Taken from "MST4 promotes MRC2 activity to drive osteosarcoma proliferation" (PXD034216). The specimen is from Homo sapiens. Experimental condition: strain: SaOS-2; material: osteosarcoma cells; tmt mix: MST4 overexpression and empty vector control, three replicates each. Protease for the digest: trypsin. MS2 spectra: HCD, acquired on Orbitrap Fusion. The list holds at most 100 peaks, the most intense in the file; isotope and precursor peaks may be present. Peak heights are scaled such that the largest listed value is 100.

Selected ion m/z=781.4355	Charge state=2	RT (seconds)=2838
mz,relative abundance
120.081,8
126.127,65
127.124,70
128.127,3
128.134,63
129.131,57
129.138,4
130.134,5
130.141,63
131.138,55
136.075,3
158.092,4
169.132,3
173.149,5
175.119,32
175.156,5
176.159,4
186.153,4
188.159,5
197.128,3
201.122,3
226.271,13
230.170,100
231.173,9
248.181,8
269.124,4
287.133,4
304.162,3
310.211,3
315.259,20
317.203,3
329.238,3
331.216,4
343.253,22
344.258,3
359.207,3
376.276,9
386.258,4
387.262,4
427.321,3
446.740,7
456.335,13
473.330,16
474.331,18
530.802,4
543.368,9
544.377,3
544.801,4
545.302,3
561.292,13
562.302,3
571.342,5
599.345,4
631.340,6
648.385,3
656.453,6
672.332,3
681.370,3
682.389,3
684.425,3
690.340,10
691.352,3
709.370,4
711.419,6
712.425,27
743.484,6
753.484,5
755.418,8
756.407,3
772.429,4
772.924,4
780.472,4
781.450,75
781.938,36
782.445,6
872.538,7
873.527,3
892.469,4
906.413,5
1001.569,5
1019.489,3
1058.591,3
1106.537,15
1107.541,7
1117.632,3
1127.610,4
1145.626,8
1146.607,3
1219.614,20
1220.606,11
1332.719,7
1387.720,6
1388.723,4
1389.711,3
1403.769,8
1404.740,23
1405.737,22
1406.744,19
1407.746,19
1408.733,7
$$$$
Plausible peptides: {"[+229.1629]-ILSLSEEGSLER": 0.99}
Elemental formula: C64[13C]4H117N16[15N]O24
Precursor mass error: +0.2 ppm
Intensity explained: 60%
Bond coverage: 11 of 11
Taxon: Homo sapiens
Neutral mass: 1560.856 Da
Fragment ions: 175.119 = y1, 304.162 = y2, 561.292 = y5, 690.340 = y6, 906.413 = y8, 1019.489 = y9, 1106.537 = y10, 1219.614 = y11, 343.253 = b1, 456.335 = b2, 543.368 = b3, 656.453 = b4, 743.484 = b5, 1001.569 = b7, 1058.591 = b8, 1145.626 = b9, 158.092 = y1-NH3, 287.133 = y2-NH3, 672.332 = y6-H2O, 1127.610 = b9-H2O, 315.259 = a1, 1117.632 = a9, 772.429 = precursor-H2O++, 230.170 = intact tag, 126.127 = reporter ion, 127.124 = reporter ion, 128.127 = reporter ion, 128.134 = reporter ion, 129.131 = reporter ion, 129.138 = reporter ion, 130.134 = reporter ion, 130.141 = reporter ion, 131.138 = reporter ion, 231.173 = intact tag 13C, 344.258 = b1 13C, 544.377 = b3 13C, 772.924 = precursor-H2O++ 13C, 1107.541 = y10 13C, 1220.606 = y11 13C